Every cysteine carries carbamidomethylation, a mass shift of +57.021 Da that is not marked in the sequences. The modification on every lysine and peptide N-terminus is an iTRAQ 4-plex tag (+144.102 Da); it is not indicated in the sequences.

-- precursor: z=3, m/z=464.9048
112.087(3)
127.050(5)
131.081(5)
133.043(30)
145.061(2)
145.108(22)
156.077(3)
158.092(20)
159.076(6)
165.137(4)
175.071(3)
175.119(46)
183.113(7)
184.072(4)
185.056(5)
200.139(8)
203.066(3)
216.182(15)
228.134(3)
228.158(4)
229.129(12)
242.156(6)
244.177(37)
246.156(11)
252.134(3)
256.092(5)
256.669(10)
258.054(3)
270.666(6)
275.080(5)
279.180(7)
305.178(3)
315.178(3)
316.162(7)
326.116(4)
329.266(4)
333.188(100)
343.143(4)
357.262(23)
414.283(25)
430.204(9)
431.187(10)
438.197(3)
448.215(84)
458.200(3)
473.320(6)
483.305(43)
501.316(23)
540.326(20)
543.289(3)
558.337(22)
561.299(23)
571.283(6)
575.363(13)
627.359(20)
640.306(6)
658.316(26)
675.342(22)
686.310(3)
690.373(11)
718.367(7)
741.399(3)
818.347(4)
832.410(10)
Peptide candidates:
1) VIGSGCNLDSAR [confident, 99%]
Elemental formula: C53[13C]3H97N18[15N]O20S
Explained intensity: 85%
Backbone bonds with an ion: 11 of 11
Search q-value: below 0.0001
Neutral mass: 1391.693 Da
Order not fixed by the main ion series: none
Peak labels: 112.087 [imm. R-NH3] | 127.050 [int(GS-H2O)] | 131.081 [int(SA-CO)] | 133.043 [imm. C(cam)] | 145.061 [int(GS)] | 145.108 [whole tag] | 158.092 [y1-NH3] | 159.076 [int(SA)] | 175.071 [int(DS-CO)] | 175.119 [y1] | 185.056 [int(DS-H2O)] | 200.139 [int(NL-CO)] | 203.066 [int(DS)] | 216.182 [a1] | 228.134 [int(NL)] | 229.129 [y2-NH3] | 244.177 [b1] | 246.156 [y2] | 275.080 [int(CN)] | 315.178 [y3-H2O] | 316.162 [y3-NH3] | 329.266 [a2] | 333.188 [y3] | 357.262 [b2] | 414.283 [b3] | 430.204 [y4-H2O] | 431.187 [y4-NH3] | 448.215 [y4] | 473.320 [a4] | 483.305 [b4-H2O] | 501.316 [b4] | 540.326 [b5-H2O] | 543.289 [y5-H2O] | 558.337 [b5] | 561.299 [y5] | 658.316 [y6-NH3] | 675.342 [y6] | 690.373 [a6] | 718.367 [b6] | 818.347 [y7-NH3] | 832.410 [b7]

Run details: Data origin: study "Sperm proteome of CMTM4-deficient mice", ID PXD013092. Taxonomy: Mus musculus. Recorded for this sample: material: sperm; itraq mix: Cmtm4 knockout and wild type. Proteins were digested with trypsin. The instrument in this experiment was Q Exactive.